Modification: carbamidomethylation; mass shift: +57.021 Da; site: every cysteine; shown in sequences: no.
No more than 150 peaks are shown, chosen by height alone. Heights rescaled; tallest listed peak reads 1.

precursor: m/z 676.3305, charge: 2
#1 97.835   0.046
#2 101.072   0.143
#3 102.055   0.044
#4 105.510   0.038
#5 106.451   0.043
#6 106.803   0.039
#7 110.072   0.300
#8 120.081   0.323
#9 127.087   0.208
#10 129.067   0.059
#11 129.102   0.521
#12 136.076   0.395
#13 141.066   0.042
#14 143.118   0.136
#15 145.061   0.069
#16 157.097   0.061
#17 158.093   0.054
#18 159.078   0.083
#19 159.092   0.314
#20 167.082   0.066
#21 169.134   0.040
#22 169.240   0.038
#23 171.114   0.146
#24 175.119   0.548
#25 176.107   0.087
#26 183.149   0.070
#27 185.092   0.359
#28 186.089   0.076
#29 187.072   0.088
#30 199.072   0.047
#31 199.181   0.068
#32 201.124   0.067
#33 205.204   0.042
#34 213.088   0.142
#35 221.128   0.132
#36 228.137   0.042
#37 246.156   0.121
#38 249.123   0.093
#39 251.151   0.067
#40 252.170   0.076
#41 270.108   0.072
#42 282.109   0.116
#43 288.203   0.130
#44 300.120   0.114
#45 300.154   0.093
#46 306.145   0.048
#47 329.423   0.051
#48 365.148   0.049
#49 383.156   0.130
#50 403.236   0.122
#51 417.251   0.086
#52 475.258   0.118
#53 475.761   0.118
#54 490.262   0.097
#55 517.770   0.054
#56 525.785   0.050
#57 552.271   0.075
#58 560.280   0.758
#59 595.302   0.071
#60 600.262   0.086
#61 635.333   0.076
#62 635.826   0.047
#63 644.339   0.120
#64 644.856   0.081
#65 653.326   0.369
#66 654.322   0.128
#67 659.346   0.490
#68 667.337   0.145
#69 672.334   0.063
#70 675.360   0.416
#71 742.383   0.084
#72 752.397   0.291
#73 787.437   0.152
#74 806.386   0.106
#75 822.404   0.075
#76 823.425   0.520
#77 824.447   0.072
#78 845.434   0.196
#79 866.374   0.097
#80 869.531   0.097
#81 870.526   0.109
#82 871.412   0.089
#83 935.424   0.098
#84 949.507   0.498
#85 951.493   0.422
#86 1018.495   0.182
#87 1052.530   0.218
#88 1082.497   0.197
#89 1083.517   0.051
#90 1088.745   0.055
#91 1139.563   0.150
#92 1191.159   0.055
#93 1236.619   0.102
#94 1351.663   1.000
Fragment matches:
175.119,y1
403.236,y3
490.262,y4
653.326,y5
752.397,y6
823.425,y7
951.493,y8
1052.530,y9
1139.563,y10
1236.619,y11
213.088,b2
300.120,b3
600.262,b6
158.093,y1-NH3
517.770,y9-H2O 2+
282.109,b3-H2O
383.156,b4-H2O
185.092,a2
101.072,imm(Q)
136.076,imm(Y)
Ranking:
  DPSTQAVYSLDR, very high, 99%
PTMs: none; Formula: C57H90N16O22; Mass error: +3.6 ppm; Intensity explained: 30%; Bond coverage: 10 of 11

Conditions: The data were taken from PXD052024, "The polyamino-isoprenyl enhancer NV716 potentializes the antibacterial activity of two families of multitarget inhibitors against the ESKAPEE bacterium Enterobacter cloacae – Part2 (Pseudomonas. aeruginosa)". The sample was sourced from Pseudomonas aeruginosa BWHPSA046. Experimental condition: strain: PAO1; material: total cell lysate; extract: streptavidin enrichment of desthiobiotin-clicked proteins. Peptides were produced with trypsin as the protease. Spectra were acquired on Q Exactive Plus. Fragment peaks have been charge-reduced to 1+ wherever their charge could be determined.